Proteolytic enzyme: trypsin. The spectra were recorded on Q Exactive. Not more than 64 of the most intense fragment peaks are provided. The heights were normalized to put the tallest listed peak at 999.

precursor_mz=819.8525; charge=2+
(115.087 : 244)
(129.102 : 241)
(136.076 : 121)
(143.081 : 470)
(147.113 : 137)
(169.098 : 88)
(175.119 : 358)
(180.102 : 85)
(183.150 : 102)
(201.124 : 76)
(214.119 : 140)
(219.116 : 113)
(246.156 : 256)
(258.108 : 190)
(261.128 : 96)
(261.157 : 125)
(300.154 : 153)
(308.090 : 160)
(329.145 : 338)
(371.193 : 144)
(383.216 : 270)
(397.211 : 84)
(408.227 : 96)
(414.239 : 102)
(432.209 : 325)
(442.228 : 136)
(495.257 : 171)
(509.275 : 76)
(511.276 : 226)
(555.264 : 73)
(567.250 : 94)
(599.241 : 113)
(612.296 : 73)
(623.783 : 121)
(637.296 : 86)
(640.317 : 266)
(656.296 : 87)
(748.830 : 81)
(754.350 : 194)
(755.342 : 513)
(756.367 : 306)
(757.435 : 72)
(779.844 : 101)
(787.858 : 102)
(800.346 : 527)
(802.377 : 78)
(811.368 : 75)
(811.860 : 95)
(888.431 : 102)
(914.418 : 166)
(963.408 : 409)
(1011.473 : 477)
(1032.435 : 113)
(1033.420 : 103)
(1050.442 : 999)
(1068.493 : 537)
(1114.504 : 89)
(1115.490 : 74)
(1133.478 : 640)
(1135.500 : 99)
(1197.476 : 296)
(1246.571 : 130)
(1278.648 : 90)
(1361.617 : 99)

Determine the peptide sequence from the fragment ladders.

Precursor at m/z 819.8525 and 2+, hence neutral mass 1637.690 Da.

The y series is read from the C-terminus and starts from water plus a proton (19.018):
y1 175.119: +156.101 = R
y2 246.156: +71.037 = A
y3 383.216: +137.060 = H
y4 511.276: +128.060 = Q
y5 640.317: +129.041 = E
y6 800.346: +160.029 = C(+57.02)
y7 963.408: +163.062 = Y
y8 1050.442: +87.034 = S
y9 1197.476: +147.034 = M(+15.99)
Step from the final y ion to the whole peptide (MH+): 441.22 = an open gap

Starting from a proton (1.007), the b series reads from the N-terminus:
b2 143.081: +142.074 = maybe A + A
b3 214.119: +71.038 = A
b4 329.145: +115.026 = D
b5 442.228: +113.083 = L/I

What the steps support is [142.074 Da]ADLM[Oxidation]SYC[Carbamidomethyl]EQHAR; they leave the rest open. L stands for leucine or isoleucine, which have the same mass.

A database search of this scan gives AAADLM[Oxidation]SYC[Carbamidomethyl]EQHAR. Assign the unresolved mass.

- AA: calculated 142.074, observed 142.074
Its calculated mass is 1637.693 Da, and the precursor gives 1637.690.

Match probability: 0.99
Ion assignments: a2 = 115.087, imm(Y) = 136.076, b2 = 143.081, y1 = 175.119, b3 = 214.119, y2 = 246.156, internal-EQ = 258.108, internal-LM[Oxidation] = 261.128, internal-ADL = 300.154, b4 = 329.145, internal-AADL = 371.193, y3 = 383.216, b5 = 442.228, y4 = 511.276, y9^2 = 599.241, b7-CH4SO = 612.296, y5 = 640.317, prec-CH4SO^2 = 787.858, y6 = 800.346, y7 = 963.408, y8-H2O = 1032.435, y8-NH3 = 1033.420, y8 = 1050.442, y9-CH4SO = 1133.478, y9 = 1197.476